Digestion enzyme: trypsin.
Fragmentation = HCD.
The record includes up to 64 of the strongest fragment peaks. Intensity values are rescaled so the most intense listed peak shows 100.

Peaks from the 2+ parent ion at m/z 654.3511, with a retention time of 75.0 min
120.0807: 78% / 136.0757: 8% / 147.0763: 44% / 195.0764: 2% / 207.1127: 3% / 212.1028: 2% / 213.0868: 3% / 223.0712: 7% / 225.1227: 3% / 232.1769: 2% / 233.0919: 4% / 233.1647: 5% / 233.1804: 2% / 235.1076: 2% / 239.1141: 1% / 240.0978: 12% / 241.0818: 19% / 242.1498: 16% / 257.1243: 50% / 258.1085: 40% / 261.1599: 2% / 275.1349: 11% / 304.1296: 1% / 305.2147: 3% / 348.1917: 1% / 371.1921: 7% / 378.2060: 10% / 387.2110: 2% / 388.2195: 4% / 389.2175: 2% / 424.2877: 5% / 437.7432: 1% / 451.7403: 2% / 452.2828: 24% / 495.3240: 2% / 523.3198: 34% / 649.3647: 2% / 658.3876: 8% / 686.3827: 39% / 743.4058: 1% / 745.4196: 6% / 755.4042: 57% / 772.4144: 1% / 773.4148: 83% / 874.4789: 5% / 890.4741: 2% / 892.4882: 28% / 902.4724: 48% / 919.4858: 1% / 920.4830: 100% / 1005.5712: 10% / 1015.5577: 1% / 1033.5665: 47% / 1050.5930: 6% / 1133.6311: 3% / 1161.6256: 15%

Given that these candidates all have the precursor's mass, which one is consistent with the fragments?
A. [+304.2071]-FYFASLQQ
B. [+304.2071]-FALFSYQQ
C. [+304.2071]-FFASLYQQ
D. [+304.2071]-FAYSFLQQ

It is D, [+304.2071]-FAYSFLQQ. Matching the b and y ions to the spectrum gives 7 for A, 6 for B, 5 for C and 10 for D.

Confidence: firm
Labelled peaks: b5 (920.48), b4 (773.41), imm(F) (120.08), b4-H2O (755.40), y2-H2O (257.12), b5-H2O (902.47), b6 (1033.57), y1 (147.08), y2-NH3 (258.11), b3 (686.38), b2 (523.32), a5 (892.49), b1 (452.28), int(LQ) (242.15), b7 (1161.63), y2 (275.13), a6 (1005.57), a3 (658.39), imm(Y) (136.08), y3-NH3 (371.19), a4 (745.42), int(FL-CO) (233.16), a1 (424.29), y3 (388.22), int(AY-CO) (207.11), a7 (1133.63), tag ion (305.21), int(AY) (235.11), int(FL) (261.16), a2 (495.32), int(FLQ) (389.22), b6-H2O (1015.56), int(SFL) (348.19)